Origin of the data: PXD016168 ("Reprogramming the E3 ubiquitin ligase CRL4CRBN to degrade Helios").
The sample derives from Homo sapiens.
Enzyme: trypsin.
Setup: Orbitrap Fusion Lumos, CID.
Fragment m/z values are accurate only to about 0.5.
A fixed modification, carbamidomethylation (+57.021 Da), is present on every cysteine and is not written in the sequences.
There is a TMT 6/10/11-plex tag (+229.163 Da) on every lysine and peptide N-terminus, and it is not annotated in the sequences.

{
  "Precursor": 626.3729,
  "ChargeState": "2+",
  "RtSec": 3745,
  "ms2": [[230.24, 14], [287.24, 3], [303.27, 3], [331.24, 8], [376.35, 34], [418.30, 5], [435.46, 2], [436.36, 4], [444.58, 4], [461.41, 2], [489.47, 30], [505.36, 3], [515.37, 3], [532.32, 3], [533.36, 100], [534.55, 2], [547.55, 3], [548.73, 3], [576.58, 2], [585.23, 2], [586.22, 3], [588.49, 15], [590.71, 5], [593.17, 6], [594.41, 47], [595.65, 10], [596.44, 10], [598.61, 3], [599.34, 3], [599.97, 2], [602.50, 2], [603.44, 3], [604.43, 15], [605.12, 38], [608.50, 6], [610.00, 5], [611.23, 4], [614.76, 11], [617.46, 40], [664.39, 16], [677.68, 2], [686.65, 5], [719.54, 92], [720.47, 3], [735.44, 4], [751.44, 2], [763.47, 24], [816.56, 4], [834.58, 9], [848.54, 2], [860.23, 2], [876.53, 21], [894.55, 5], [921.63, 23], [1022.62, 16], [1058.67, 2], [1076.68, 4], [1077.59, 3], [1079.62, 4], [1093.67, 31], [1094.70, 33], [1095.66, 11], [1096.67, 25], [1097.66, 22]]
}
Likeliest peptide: TSDMVLK (prob. 0.99)
PTMs: only the fixed ones
Precursor error: +0.2 ppm
Intensity explained: 54%
Bonds covered: 6 of 6
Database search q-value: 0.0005
Source protein: Kinetochore-associated protein NSL1 homolog (NSL1, Q96IY1)
Residues: 251-257
Neutral mass: 1250.731 Da
Order not fixed by the main ion series: none
What each peak is:
303.27,a1
331.24,b1
376.35,y1
418.30,b2
461.41,y6++
489.47,y2
505.36,a3
515.37,b3-H2O
533.36,b3
534.55,b3 iso1
588.49,y3
617.46,prec-H2O++
664.39,b4
719.54,y4
720.47,y4 iso1
735.44,a5
763.47,b5
816.56,y5-H2O
834.58,y5
848.54,a6
876.53,b6
921.63,y6